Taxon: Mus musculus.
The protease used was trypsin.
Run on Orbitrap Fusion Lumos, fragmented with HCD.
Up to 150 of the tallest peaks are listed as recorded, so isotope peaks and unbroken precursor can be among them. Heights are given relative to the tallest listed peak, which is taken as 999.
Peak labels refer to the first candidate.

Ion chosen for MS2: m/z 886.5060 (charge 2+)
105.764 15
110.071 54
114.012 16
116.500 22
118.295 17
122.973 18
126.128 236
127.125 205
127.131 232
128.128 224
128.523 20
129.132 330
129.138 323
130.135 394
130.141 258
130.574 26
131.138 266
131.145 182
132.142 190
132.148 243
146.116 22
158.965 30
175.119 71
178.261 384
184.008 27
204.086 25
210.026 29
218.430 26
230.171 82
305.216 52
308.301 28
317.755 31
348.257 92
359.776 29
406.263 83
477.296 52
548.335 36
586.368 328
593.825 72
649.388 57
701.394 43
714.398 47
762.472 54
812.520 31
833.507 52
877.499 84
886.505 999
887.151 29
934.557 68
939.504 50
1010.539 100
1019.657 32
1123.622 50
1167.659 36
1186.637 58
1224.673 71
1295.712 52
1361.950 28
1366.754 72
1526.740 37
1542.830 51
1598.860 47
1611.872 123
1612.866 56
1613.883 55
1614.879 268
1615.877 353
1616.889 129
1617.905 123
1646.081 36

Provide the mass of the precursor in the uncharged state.
1770.997 Da, from (m/z − 1.00728) × 2.

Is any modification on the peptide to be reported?
Yes. Reportable: a TMTpro tag on the N-terminus.

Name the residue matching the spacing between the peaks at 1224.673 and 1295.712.
Measured gap 71.039 versus residue mass 71.037: a match to alanine (A).

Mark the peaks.
y1 +R at 175.119, y5 at 586.368, y6 +D at 701.394, y8 +TH at 939.504, y9 +A at 1010.539, y10 +I at 1123.622, y11 +T at 1224.673, y12 +A at 1295.712, y13 +A at 1366.754, b1 +[TMTpro]-T at 406.263, b2 +A at 477.296, b3 +A at 548.335, b4 +T at 649.388, b5 +I at 762.472, b6 +A at 833.507, b7 +T at 934.557, b9 +HD at 1186.637, b9^2+ at 593.825, b11^2+ +LQ at 714.398, parent-H2O^2+ at 877.499, parent^2+ at 886.505, imm(H) at 110.071, cleaved tag at 305.216, reporter at 126.128, reporter at 127.125, reporter at 127.131, reporter at 128.128, reporter at 129.132, reporter at 129.138, reporter at 130.135, reporter at 130.141, reporter at 131.138, reporter at 131.145, reporter at 132.142, reporter at 132.148

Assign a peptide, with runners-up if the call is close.
#1 [TMTpro]-TAATIATHDLQAVR [confident, 99%]

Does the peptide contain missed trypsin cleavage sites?
No site was missed.

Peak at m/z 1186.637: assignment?
The peak at m/z 1186.637 comes from b9, that is, the first 9 residues (TAATIATHD), charge 1+.

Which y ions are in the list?
y1, y5, y6, y8, y9, y10, y11, y12 and y13.

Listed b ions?
b1, b2, b3, b4, b5, b6, b7, b9 and b11.